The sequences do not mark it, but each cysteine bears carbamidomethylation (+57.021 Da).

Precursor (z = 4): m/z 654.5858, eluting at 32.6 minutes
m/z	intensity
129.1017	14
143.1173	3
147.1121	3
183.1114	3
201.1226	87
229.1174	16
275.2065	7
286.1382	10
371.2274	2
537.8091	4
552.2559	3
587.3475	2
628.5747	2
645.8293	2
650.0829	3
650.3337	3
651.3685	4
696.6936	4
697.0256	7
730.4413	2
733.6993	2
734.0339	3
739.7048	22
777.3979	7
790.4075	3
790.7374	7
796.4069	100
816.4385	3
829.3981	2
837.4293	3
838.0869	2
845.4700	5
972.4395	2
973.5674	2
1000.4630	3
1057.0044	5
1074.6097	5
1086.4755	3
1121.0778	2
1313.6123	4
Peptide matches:
- DLGIENRDATNDQVTKDAAEAIKK, very high
Modifications: none; Elemental formula: C108H183N33O42; Error: -2.2 ppm; Intensity explained: 84%; Bond coverage: 12 of 23; Measured neutral mass: 2614.314 Da
Peak identities: 129.1017 = y1-H2O; 147.1121 = y1; 201.1226 = a2; 229.1174 = b2; 275.2065 = y2; 286.1382 = b3; 537.8091 = y10^2; 587.3475 = y11^2; 650.0829 = parent-H2O^4; 650.3337 = parent-NH3^4; 651.3685 = y12^2; 696.6936 = y19^3; 697.0256 = y19^3+i; 730.4413 = y7; 739.7048 = y20^3; 777.3979 = y21^3; 796.4069 = y22^3; 845.4700 = y8; 973.5674 = y9; 1074.6097 = y10

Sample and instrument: The sample is from Homo sapiens. For these spectra the fragmentation method was HCD.